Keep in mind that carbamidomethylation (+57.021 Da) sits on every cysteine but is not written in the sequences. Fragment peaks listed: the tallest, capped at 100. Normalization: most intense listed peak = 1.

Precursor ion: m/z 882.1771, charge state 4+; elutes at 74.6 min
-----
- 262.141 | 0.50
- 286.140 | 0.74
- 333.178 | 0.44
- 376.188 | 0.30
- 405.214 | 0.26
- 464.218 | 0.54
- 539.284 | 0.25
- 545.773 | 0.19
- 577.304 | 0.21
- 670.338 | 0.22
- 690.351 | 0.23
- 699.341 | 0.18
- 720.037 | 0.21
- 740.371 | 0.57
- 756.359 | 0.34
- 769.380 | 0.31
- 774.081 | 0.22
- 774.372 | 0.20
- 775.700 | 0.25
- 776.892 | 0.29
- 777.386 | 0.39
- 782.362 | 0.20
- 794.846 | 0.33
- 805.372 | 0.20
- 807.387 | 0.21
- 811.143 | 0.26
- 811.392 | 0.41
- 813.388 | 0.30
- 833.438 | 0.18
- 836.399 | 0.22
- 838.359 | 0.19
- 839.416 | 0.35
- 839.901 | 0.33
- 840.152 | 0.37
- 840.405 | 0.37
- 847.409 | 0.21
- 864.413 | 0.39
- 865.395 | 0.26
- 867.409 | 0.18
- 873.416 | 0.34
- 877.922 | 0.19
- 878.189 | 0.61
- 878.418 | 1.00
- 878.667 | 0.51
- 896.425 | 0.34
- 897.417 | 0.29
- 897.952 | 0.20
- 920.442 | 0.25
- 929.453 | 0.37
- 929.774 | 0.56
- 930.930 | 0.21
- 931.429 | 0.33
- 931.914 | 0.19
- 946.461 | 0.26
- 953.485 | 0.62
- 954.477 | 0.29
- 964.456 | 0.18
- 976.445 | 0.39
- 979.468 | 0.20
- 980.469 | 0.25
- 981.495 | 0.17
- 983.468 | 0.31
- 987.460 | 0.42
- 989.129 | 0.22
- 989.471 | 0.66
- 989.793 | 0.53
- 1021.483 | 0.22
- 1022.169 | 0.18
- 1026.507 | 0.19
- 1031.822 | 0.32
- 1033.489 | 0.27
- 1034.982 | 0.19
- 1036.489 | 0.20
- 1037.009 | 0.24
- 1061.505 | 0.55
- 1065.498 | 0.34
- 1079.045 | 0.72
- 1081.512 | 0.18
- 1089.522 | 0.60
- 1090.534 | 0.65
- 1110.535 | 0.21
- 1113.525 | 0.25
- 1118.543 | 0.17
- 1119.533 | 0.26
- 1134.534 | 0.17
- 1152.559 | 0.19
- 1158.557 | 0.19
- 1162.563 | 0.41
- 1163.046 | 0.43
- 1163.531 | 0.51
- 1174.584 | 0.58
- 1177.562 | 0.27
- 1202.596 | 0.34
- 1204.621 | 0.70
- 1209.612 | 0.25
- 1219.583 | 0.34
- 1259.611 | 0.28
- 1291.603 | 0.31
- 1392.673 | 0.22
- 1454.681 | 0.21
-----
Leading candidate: GIDFKEDGNILGHK[Formyl]LEYNYNSHNVYIMADK (high, 90%)
Elemental formula: C157H233N41O50S
Monoisotopic mass: 3524.6671 Da
Precursor mass error: +3.5 ppm
Backbone bonds with an ion: 25 of 29
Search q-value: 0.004
Protein match: Green fluorescent protein (GFP, P42212)
Organism: Aequorea victoria
Identified fragments:
262.141 → y2
333.178 → y3
464.218 → y4
577.304 → y5
740.371 → y6
953.485 → y8
1090.534 → y9
545.773 → y9²⁺
1177.562 → y10
1291.603 → y11
1454.681 → y12
930.930 → y15²⁺
987.460 → y16²⁺
1065.498 → y17²⁺
756.359 → y18³⁺
1162.563 → y19²⁺
989.129 → y25³⁺
1031.822 → y26³⁺
286.140 → b3
690.351 → b6
805.372 → b7
976.445 → b9
1089.522 → b10
1202.596 → b11
1259.611 → b12
776.892 → b14²⁺
833.438 → b15²⁺
897.952 → b16²⁺
979.468 → b17²⁺
1036.489 → b18²⁺
896.425 → b23³⁺
929.453 → b24³⁺
1021.483 → b26³⁺
877.922 → precursor-NH3⁴⁺
376.188 → internal IDF
405.214 → internal FKE
931.429 → y15²⁺ isotope
989.471 → y25³⁺ isotope

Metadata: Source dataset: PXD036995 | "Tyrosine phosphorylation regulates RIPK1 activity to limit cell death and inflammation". This sample is of Homo sapiens origin. Sample conditions: strain: HEK293T; material: cells; genotype: overexpression of Flag-tagged human RIPK1; treatment: anti-Flag pull-down of Flag-RIPK1; extract: anti-Flag immunoprecipitate, in-gel tryptic digest. Proteolysis: trypsin. Peptides were fragmented with HCD and the spectra were recorded on Orbitrap Fusion.